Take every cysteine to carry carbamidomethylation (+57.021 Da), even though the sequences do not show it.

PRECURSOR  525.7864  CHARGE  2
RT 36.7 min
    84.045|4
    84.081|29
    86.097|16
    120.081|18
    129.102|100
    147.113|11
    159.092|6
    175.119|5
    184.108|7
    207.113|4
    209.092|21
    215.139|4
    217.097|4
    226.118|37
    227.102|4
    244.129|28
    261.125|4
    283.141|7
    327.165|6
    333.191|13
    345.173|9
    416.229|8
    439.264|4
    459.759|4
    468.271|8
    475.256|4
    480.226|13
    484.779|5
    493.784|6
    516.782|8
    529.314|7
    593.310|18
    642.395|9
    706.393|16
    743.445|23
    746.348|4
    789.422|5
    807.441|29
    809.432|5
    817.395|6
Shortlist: {"DKTIIM[+15.9949]WK": "99%"}
PTMs: oxidation on M6; Molecular formula: C48H79N11O13S; Theoretical neutral mass: 1049.5580 Da; Precursor error: +0.3 ppm; Share of listed intensity explained: 81%; Backbone bonds with an ion: 7 of 7; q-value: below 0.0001; Source protein: Small ribosomal subunit protein RACK1 (RACK1, P63244); Location: 37-44; Species: Homo sapiens
Annotation:
84.081: immonium K-NH3
86.097: immonium L/I
129.102: y_1-H2O
147.113: y_1
159.092: immonium W
215.139: TI internal
226.118: b_2-H2O
227.102: b_2-NH3
244.129: b_2
261.125: IM[+15.9949] internal
327.165: b_3-H2O
333.191: y_2
345.173: b_3
416.229: y_3-CH4SO
459.759: y_7-NH3 2+
468.271: y_7 2+
475.256: TIIM[+15.9949] internal
480.226: y_3
493.784: p-CH4SO 2+
516.782: p-H2O 2+
529.314: y_4-CH4SO
593.310: y_4
642.395: y_5-CH4SO
706.393: y_5
743.445: y_6-CH4SO
807.441: y_6

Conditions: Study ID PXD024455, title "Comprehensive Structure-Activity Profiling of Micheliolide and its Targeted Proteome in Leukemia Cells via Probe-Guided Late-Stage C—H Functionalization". Derived from Homo sapiens. The sample: strain: M9-ENL1; material: cell lysate; extract: neutravidin pull-down with biotinylated micheliolide probe. Digestion of the proteins employed trypsin. Run on Q Exactive Plus, fragmented with HCD.